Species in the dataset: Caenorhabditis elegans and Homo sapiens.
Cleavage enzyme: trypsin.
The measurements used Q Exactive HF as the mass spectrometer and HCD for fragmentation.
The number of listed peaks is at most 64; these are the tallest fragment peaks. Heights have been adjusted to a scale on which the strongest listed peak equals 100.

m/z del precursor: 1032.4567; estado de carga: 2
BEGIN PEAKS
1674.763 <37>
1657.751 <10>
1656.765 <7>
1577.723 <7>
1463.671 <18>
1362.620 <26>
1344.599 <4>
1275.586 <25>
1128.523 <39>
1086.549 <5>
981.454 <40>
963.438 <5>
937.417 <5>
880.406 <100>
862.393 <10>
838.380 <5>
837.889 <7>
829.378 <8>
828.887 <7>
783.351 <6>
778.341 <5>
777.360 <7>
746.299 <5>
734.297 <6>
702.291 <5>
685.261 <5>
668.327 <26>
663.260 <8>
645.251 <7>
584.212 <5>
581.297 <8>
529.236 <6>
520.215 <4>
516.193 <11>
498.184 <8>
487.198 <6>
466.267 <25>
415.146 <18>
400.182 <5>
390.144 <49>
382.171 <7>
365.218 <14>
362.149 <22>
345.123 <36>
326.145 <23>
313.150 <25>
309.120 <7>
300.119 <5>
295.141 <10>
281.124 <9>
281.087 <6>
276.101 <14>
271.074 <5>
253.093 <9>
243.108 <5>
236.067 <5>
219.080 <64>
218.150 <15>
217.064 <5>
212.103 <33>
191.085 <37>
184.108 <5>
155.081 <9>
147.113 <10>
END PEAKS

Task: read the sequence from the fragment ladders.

The neutral mass is 2062.899 Da for the 2+ precursor at m/z 1032.4567.

We read the y series from the C-terminus, starting from water plus a proton (19.018):
y1 147.113: +128.095 = K
y2 218.150: +71.037 = A
y3 365.218: +147.068 = F
y4 466.267: +101.049 = T
y5 581.297: +115.030 = D
y6 668.327: +87.030 = S
y7 783.351: +115.024 = D
y8 880.406: +97.055 = P
y9 981.454: +101.048 = T
y10 1128.523: +147.069 = F
y11 1275.586: +147.063 = F
y12 1362.620: +87.034 = S
y13 1463.671: +101.051 = T
y14 1577.723: +114.052 = N
y15 1674.763: +97.040 = P
Going from the last y ion to the whole peptide (MH+): 389.14 = a stretch of undetermined residues

b ions read from the N-terminal end; the starting point is a proton (1.007):
b2 219.080: +218.073 = maybe A + M(+15.99), or M + S; order not shown
b3 276.101: +57.021 = G
b4 390.144: +114.043 = N
b5 487.198: +97.054 = P
b7 702.291: +215.093 = maybe N + T, or Q + S; order not shown

Partial sequence: [218.073 Da]GNPNTSFFTPDSDTFAK.

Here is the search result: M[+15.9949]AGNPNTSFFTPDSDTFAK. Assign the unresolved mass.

M[+15.9949]A accounts for the 218.073 gap (calc. 218.073).
Whole peptide: calculated 2062.894 Da, measured 2062.899.

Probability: 0.99
Annotated peaks: 880.41: y8; 219.08: b2; 390.14: b4; 981.45: y9; 1128.52: y10; 191.09: a2; 1674.76: y15; 212.10: b3-CH4SO; 668.33: y6; 1362.62: y12; 466.27: y4; 1275.59: y11; 313.15: PNT internal; 326.15: b4-CH4SO; 362.15: a4; 1463.67: y13; 415.15: PDSD internal; 218.15: y2; 365.22: y3; 276.10: b3; 516.19: PDSDT internal; 1657.75: y15-NH3; 147.11: y1; 862.39: y8-H2O; 295.14: PNT-H2O internal; 155.08: b2-CH4SO; 663.26: PDSDTF internal; 581.30: y5; 829.38: y15-NH3(2+); 1577.72: y14; 1656.77: y15-H2O; 828.89: y15-H2O(2+); 837.89: y15(2+); 487.20: b5; 783.35: y7; 243.11: AGN internal; 685.26: b7-NH3; 400.18: PNTS internal; 584.21: b6-NH3; 300.12: PDS internal; 702.29: b7; 963.44: y9-H2O; 1344.60: y12-H2O